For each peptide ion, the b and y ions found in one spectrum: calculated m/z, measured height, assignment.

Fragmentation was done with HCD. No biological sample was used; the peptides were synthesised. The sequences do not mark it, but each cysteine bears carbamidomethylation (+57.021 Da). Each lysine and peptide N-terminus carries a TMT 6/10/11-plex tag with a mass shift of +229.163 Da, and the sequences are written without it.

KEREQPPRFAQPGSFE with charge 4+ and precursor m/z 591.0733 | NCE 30
148.060 0.280 "y1"
295.129 0.230 "y2"
382.161 0.010 "y3"
493.965 0.020 "b8^3"
501.311 0.010 "b4^2"
536.235 0.040 "y5"
565.340 0.030 "b5^2"
566.667 0.060 "b10^3"
609.353 0.620 "b11^3"
641.704 0.030 "b12^3"
660.711 0.430 "b13^3"
689.721 1.000 "b14^3"
738.744 0.210 "b15^3"
1034.079 0.020 "b14^2"

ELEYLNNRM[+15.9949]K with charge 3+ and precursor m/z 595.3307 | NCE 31
359.213 0.370 "b1"
376.276 0.500 "y1"
397.231 0.080 "y4^2"
472.297 0.180 "b2"
523.311 0.200 "y2"
592.326 0.390 "y7^2"
601.339 1.000 "b3"
631.341 0.350 "b8^2"
656.848 0.060 "y8^2"
704.858 0.130 "b9^2"
713.390 0.220 "y9^2"
764.403 0.810 "b4"
877.487 0.370 "b5"
991.530 0.220 "b6"
1105.573 0.070 "b7"

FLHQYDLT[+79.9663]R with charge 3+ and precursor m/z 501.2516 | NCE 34
175.119 0.090 "y1"
314.194 0.280 "b3^2"
377.239 0.250 "b1"
378.224 0.570 "b4^2"
459.755 0.050 "b5^2"
490.323 1.000 "b2"
517.269 0.180 "b6^2"
627.382 0.530 "b3"
755.440 0.020 "b4"

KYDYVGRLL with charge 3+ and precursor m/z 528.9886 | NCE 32
132.102 0.080 "y1"
245.186 0.090 "y2"
294.218 0.140 "b1^2"
375.749 0.050 "b2^2"
401.287 0.030 "y3"
433.263 1.000 "b3^2"
458.309 0.090 "y4"
514.794 0.250 "b4^2"
557.377 0.070 "y5"
564.329 0.210 "b5^2"
592.839 0.170 "b6^2"
720.440 0.410 "y6"
835.467 0.060 "y7"
998.531 0.060 "y8"